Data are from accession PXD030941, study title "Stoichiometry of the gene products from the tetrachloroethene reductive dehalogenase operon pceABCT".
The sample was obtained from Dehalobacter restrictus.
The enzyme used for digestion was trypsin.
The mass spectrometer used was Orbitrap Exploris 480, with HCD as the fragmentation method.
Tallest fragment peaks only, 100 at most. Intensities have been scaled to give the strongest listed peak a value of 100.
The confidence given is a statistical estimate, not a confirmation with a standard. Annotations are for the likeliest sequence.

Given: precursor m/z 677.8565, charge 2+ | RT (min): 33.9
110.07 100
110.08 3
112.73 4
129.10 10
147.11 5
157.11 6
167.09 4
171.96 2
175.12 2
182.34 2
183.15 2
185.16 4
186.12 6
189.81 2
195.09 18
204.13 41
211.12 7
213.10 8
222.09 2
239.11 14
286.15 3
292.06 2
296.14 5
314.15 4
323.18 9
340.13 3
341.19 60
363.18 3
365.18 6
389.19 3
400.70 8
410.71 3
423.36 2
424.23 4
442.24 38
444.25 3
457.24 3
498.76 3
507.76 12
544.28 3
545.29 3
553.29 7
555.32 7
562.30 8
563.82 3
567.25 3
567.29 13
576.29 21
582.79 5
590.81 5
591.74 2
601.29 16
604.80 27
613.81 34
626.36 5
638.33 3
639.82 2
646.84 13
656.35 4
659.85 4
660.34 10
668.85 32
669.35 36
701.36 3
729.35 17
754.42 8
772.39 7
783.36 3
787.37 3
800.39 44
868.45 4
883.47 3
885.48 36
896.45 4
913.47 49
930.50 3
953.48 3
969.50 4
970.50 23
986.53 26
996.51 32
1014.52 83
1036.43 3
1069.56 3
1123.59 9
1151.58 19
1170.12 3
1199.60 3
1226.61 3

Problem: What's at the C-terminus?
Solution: Lysine, i.e. K.

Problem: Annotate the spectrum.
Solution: 110.07 = imm H | 129.10 = y1-H2O | 147.11 = y1 | 167.09 = int HG-CO | 186.12 = y2-H2O | 195.09 = int HG | 204.13 = y2 | 211.12 = int TH-CO | 239.11 = int TH | 286.15 = b2 | 296.14 = int THG | 323.18 = y3-H2O | 341.19 = y3 | 365.18 = b7++ | 400.70 = b8++ | 424.23 = y4-H2O | 442.24 = y4 | 457.24 = b9++ | 498.76 = b10-H2O++ | 507.76 = b10++ | 555.32 = y5 | 567.29 = b11-H2O++ | 576.29 = b11++ | 590.81 = y12-H2O++ | 601.29 = b5 | 604.80 = b12++ | 626.36 = y6 | 668.85 = parent-H2O++ | 669.35 = parent-NH3++ | 701.36 = a7 | 729.35 = b7 | 754.42 = y8 | 772.39 = a8 | 783.36 = b8-NH3 | 800.39 = b8 | 883.47 = y9 | 885.48 = a9 | 896.45 = b9-NH3 | 913.47 = b9 | 986.53 = a10 | 996.51 = b10-H2O | 1014.52 = b10 | 1069.56 = y11 | 1123.59 = a11 | 1151.58 = b11

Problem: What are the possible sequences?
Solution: RESVEGAAITHGK (95%)

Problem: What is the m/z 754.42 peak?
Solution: The ion y8 accounts for m/z 754.42: the last 8 residues (GAAITHGK), charge 1+.

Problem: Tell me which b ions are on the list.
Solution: b2, b5, b7, b8, b9, b10, b11 and b12.

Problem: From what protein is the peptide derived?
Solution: DUF1858 domain-containing protein (GQ588_11425, A0A857DKF1), residues 37 to 49.

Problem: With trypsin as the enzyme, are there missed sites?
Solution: Missed cleavages: 1; C-terminal to R1.